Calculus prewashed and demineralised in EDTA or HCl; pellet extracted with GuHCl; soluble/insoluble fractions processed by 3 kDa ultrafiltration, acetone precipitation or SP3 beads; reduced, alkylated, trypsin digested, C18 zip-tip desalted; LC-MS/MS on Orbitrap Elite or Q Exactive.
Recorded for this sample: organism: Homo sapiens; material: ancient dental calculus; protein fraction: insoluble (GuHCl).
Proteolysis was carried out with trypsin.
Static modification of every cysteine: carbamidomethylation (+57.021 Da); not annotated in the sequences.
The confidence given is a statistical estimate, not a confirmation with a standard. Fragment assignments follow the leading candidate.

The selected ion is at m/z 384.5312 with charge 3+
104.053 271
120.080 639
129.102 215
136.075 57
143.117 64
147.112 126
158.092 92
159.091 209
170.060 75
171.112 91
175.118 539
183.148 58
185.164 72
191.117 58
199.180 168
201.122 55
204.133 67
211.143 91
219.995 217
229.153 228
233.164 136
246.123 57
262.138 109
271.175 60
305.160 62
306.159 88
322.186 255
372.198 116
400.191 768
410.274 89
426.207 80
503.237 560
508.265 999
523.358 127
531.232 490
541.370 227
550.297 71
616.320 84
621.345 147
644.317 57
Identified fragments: 175.118 = y1 +R, 322.186 = y2 +F, 508.265 = y3 +W, 621.345 = y4 +L, 400.191 = b3 +REN, 531.232 = b4 +M, 644.317 = b5 +L, 158.092 = y1-NH3, 305.160 = y2-NH3, 246.123 = y3-NH3^2+, 372.198 = a3, 503.237 = a4, 616.320 = a5, 104.053 = imm M, 120.080 = imm F, 159.091 = imm W
Top candidate: RENMLWFR (confident, 99%)
Formula: C52H78N16O12S; Theoretical neutral mass: 1150.5706 Da; Intensity explained: 67%; Order not fixed by the main ion series: R1-N3